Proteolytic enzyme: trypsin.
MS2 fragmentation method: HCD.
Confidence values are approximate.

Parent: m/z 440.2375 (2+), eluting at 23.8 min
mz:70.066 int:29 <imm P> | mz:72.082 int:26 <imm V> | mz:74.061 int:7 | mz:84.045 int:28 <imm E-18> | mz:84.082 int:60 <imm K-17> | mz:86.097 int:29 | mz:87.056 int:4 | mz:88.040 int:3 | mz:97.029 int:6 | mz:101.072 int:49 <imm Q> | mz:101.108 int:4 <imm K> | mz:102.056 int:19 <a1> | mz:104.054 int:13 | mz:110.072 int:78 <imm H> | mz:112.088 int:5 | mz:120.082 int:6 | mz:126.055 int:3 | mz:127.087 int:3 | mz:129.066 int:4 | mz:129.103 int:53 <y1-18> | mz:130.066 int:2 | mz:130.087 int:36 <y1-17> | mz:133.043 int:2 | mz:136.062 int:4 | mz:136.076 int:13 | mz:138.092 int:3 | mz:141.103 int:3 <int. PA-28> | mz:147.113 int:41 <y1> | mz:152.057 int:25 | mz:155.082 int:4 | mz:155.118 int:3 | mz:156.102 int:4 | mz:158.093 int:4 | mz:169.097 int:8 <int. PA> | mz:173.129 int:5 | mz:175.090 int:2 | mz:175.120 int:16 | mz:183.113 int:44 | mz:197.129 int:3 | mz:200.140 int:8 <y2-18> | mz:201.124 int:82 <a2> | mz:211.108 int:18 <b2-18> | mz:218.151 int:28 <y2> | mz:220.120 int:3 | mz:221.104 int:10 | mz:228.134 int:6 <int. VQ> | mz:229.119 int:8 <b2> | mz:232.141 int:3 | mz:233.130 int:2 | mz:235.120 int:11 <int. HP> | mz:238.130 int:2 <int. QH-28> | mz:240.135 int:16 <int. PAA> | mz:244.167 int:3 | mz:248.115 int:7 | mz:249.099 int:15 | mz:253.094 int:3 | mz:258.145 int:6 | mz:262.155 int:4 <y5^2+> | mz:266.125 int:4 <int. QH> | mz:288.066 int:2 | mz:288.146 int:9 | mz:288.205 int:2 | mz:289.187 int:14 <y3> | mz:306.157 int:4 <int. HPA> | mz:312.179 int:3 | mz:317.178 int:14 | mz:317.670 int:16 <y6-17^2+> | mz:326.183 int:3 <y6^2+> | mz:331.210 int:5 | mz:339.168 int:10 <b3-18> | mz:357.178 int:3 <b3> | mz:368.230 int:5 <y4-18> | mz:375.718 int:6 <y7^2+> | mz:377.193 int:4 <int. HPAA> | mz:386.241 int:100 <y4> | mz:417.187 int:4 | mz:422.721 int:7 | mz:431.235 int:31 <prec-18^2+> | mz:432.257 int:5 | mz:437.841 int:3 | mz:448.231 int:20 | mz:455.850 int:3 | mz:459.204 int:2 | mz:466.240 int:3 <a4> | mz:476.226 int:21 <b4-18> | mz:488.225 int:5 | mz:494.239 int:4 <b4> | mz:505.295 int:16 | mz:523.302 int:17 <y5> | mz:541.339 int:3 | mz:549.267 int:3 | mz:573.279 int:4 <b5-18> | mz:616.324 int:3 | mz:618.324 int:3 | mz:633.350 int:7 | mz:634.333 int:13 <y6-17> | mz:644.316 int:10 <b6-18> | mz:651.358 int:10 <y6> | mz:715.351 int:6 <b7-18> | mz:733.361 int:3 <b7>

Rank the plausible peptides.
EVQHPAAK
Conf.: secure

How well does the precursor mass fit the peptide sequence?
Calculated m/z: 440.2378; error: -0.6 ppm.